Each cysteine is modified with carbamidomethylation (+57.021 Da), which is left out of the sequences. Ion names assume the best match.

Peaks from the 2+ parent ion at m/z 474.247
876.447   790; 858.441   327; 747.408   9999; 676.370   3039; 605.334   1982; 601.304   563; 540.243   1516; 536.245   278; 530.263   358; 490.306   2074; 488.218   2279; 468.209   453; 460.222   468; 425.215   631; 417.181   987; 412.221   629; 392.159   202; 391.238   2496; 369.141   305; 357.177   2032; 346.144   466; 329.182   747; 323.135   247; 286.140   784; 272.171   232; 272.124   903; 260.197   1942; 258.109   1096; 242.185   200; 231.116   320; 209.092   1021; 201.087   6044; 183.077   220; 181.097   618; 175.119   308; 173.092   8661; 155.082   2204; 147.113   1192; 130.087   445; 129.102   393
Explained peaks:
* 129.102 = y1-H2O
* 130.087 = y1-NH3
* 147.113 = y1
* 173.092 = a2
* 183.077 = b2-H2O
* 201.087 = b2
* 231.116 = internal VM
* 242.185 = y2-H2O
* 258.109 = internal AAD
* 260.197 = y2
* 272.124 = b3
* 286.140 = internal ADV
* 346.144 = internal DVM
* 357.177 = internal AADV
* 391.238 = y3
* 417.181 = internal ADVM
* 490.306 = y4
* 605.334 = y5
* 676.370 = y6
* 747.408 = y7
* 858.441 = y8-H2O
* 876.447 = y8
Possible peptides: {"AEAADVMIK": 0.99}
Mods: none
Formula: C40H70N10O14S
Theoretical neutral mass: 946.4794 Da
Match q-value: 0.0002
Species: Trichoplusia ni
Observed mass: 946.479 Da

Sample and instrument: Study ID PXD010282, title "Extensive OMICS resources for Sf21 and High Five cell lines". Organisms in this study: Spodoptera frugiperda and Trichoplusia ni. Conditions of this sample: strain: High Five; material: cells; extract: tryptic peptides, high pH reversed-phase prefractionated; method: MaxQuant Andromeda peak list, HCD FTMS. The peptides come from proteins digested with trypsin. The peak lists were processed by MaxQuant, which moves fragments of known charge to their 1+ m/z.